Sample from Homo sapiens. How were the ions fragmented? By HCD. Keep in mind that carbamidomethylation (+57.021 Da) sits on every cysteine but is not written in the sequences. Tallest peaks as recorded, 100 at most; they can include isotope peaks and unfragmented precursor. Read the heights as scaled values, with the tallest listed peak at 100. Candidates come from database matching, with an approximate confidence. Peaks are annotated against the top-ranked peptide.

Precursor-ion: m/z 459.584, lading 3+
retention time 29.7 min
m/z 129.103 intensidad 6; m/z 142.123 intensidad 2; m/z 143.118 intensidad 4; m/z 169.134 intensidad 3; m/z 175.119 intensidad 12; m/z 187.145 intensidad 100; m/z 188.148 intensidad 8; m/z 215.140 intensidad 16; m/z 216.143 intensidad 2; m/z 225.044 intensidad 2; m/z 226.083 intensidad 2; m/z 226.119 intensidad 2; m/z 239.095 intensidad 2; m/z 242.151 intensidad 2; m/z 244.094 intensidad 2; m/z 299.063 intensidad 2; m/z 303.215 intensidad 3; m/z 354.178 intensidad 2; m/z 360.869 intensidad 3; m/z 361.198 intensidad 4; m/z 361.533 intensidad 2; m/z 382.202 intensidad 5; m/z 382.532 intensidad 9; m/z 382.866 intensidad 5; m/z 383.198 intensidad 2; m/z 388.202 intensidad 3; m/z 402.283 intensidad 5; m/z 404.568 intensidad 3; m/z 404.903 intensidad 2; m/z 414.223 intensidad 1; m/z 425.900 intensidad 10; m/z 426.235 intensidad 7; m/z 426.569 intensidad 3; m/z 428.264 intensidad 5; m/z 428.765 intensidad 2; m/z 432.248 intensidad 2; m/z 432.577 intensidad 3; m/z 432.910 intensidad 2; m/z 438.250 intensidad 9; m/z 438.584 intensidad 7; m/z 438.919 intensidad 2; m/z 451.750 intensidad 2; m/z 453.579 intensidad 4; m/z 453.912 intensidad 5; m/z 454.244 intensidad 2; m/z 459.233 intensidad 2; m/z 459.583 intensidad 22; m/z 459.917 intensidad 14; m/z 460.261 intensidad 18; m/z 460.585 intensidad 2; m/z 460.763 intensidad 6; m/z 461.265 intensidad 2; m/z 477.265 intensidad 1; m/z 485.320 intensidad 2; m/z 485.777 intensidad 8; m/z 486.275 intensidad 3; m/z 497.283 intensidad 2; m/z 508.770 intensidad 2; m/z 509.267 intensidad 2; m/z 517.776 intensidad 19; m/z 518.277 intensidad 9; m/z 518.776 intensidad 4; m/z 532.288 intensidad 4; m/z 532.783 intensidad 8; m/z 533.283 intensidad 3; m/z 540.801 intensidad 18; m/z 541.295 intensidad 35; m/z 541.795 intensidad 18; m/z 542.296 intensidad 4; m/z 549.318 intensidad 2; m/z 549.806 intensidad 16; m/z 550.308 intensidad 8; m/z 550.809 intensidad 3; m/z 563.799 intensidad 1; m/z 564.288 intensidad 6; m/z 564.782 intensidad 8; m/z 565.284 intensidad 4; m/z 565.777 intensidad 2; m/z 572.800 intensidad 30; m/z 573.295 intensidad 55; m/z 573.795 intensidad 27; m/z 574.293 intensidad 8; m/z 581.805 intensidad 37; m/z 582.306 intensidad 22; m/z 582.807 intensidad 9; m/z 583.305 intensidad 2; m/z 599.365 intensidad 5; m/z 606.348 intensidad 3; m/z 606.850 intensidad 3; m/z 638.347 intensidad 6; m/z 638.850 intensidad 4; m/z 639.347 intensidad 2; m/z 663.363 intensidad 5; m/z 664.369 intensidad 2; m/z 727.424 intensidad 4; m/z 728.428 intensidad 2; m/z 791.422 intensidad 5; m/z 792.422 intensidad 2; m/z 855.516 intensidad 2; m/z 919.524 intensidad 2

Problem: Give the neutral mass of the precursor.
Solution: Using (m/z − 1.00728) × 3, the mass is 1375.730 Da.

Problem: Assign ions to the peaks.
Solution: y1 +R at 175.119; y2 +K at 303.215; y3 +V at 402.283; y4 +M(ox) at 549.318; y5 +N at 663.363; y6 +Q at 791.422; y7 +K at 919.524; y8++ +D at 517.776; y9++ +Q at 581.805; y10++ +L at 638.347; y10+++ at 425.900; b2 +TL at 215.140; y4-CH4SO at 485.320; y4-NH3 at 532.288; y5-CH4SO at 599.365; y6-CH4SO at 727.424; y7-CH4SO at 855.516; y7-NH3++ at 451.750; y8-CH4SO++ at 485.777; y8-H2O++ at 508.770; y8-NH3++ at 509.267; y9-CH4SO++ at 549.806; y9-H2O++ at 572.800; y9-NH3++ at 573.295; y10-CH4SO++ at 606.348; a2 at 187.145; p-CH4SO+++ at 438.250; p-H2O+++ at 453.579; p-NH3+++ at 453.912; p+++ at 459.583; int LQ at 242.151; int QD at 244.094; a2 13C at 188.148; b2 13C at 216.143; y10+++ 13C at 426.235; y10+++ 13C2 at 426.569; p-CH4SO+++ 13C at 438.584; p-CH4SO+++ 13C2 at 438.919; p-NH3+++ 13C at 454.244; p+++ 13C at 459.917; y8-CH4SO++ 13C at 486.275; y8++ 13C at 518.277; y8++ 13C2 at 518.776; y9-CH4SO++ 13C at 550.308; y9-CH4SO++ 13C2 at 550.809; y9-NH3++ 13C at 573.795; y9-NH3++ 13C2 at 574.293; y9++ 13C at 582.306; y9++ 13C2 at 582.807; y9++ 13C3 at 583.305; y10-CH4SO++ 13C at 606.850; y10++ 13C at 638.850; y10++ 13C2 at 639.347; y5 13C at 664.369; y6-CH4SO 13C at 728.428; y6 13C at 792.422

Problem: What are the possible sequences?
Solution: TLQDKQNM(ox)VKR
Chance of being right: 0.99